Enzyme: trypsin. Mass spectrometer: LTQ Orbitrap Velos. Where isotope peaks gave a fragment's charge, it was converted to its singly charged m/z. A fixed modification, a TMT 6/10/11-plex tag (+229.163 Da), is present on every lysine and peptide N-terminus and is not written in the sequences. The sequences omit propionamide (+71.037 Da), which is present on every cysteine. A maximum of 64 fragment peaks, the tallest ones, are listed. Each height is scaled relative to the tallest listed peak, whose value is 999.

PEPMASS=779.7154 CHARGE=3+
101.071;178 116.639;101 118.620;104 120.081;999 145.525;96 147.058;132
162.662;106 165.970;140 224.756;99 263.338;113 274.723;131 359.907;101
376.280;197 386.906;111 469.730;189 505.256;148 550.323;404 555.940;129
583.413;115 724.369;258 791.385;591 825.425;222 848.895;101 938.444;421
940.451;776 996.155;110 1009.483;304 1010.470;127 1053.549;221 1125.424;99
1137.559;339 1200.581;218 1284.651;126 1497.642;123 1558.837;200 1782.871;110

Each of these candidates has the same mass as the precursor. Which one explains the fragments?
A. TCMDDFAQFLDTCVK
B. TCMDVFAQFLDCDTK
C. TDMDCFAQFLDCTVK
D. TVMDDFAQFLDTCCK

D - TVMDDFAQFLDTCCK. Count of matched b and y ions: 2 for A, 2 for B, 1 for C and 10 for D.

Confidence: secure
Peak assignments: y1+ at 376.28, y2+ at 550.32, y3+ at 724.37, y4+ at 825.43, y5+ at 940.45, y7+ at 1200.58, b5+ at 791.39, b6+ at 938.44, b7+ at 1009.48, b8+ at 1137.56, imm. Q at 101.07, imm. F at 120.08